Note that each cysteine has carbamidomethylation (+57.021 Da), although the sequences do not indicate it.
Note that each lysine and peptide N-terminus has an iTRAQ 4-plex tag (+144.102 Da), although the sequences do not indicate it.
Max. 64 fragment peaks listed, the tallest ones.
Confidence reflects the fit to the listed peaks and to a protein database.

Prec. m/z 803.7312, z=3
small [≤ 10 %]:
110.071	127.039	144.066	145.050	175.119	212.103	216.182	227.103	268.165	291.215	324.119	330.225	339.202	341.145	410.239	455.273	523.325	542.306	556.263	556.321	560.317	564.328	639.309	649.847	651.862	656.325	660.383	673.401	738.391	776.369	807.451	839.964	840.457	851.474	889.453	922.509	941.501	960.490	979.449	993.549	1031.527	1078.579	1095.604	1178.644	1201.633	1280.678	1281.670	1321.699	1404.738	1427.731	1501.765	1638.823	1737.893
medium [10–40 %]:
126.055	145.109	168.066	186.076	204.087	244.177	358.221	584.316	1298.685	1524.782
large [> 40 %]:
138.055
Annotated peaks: y1 = 175.12, y10 = 1095.60, y12 = 1321.70, b1 = 244.18, b2 = 358.22, b3 = 455.27, b4 = 584.32, b6 = 738.39, b7 = 851.47, b8 = 922.51, b9 = 993.55, y4-NH3 = 556.26, y10-NH3 = 1078.58, a1 = 216.18, a2 = 330.23, a4 = 556.32, HexNAc fragment oxonium = 138.06, HexNAc fragment oxonium = 144.07, HexNAc-2H2O oxonium = 168.07, HexNAc-H2O oxonium = 186.08, HexNAc oxonium = 204.09, Y0^2 = 839.96, Y1^2 = 941.50, internal NP = 212.10, internal PE = 227.10, internal PGL = 268.17, internal PGLA = 339.20, internal NPE = 341.15, internal PGLAA = 410.24, internal PGLAAL = 523.33, imm. H = 110.07, cleaved tag = 145.11
Peptide matches: {"VNPEPGLAALHFN[+730.2644]R": 0.90}
Modifications: an N-glycan of composition HexNAc2Hex2 on N13 | Mass error: +0.0 ppm | Explained intensity: 68% | Cleavages seen: 9 of 13 | Protein match: Serine (or cysteine) peptidase inhibitor, clade A (alpha-1 antiproteinase, antitrypsin), member 16 (Serpina16, D3Z660) | Taxon: Mus musculus | Residues the ladder does not order: P5-G6, L10-N13

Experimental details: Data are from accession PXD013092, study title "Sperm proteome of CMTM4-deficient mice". Sample species: Mus musculus. Enzyme: trypsin. The instrument in this experiment was Q Exactive.